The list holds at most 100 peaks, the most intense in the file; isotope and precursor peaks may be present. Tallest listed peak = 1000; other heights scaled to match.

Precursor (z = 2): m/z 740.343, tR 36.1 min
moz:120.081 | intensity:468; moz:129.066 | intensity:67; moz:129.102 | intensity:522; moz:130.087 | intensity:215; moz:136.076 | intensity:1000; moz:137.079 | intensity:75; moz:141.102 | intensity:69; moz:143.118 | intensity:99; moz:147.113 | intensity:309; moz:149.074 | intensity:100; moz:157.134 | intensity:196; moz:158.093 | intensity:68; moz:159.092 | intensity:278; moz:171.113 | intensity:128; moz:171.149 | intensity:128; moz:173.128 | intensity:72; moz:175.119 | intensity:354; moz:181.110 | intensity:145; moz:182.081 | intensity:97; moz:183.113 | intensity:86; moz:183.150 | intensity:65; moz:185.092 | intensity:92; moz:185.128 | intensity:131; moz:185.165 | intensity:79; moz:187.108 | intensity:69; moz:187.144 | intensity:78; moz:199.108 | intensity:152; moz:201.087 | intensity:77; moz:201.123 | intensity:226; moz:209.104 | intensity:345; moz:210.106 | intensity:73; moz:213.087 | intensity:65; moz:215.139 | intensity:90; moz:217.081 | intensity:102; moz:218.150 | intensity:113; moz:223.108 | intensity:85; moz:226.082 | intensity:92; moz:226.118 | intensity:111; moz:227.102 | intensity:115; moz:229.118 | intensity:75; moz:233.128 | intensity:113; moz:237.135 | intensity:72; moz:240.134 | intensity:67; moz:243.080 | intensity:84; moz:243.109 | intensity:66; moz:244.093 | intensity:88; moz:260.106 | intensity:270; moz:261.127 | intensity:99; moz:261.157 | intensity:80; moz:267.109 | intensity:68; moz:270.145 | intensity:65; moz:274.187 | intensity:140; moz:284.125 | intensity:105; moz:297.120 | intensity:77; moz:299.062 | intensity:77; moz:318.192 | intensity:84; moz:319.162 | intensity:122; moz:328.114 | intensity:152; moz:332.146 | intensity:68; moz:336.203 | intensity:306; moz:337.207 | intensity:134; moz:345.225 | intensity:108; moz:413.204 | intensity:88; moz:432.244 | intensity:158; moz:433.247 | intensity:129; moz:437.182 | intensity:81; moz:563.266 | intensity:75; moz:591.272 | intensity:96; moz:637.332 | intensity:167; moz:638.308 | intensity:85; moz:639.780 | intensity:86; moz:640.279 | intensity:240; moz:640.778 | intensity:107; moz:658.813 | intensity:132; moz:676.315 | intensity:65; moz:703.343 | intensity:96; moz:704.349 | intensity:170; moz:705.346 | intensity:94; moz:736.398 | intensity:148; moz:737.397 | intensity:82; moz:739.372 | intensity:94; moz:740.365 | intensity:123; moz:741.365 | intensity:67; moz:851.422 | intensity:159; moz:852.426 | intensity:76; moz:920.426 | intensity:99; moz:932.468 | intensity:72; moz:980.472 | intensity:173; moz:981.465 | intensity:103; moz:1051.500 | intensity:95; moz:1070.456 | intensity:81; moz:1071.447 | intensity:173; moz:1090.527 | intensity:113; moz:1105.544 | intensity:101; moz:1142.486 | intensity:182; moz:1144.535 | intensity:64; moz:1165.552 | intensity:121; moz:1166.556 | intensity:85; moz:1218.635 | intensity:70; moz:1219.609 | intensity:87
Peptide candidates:
  YPEGIDLETDEAK, probability 0.85
Matched intensity: 24%
Bonds covered: 7 of 12
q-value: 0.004
Observed mass: 1478.671 Da
Peak annotations: 129.102 -> y1-H2O, 130.087 -> y1-NH3, 136.076 -> Y immonium, 137.079 -> Y immonium M+1, 147.113 -> y1, 201.123 -> y2-NH3, 218.150 -> y2, 233.128 -> a2, 243.109 -> b2-H2O, 261.127 -> b2, 284.125 -> internal PEG, 563.266 -> y5, 658.813 -> y12^2, 920.426 -> y8, 1090.527 -> y10

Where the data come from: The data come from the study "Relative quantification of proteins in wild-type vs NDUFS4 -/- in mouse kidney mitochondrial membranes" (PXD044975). Species of origin: Mus musculus. The sample: material: kidney mitochondrial membranes; genotype: Ndufs4 knockout (-/-); health: Leigh syndrome model; time: age 4-5 weeks. The proteins had been digested by trypsin. Instrument and fragmentation method: Q Exactive HF, HCD.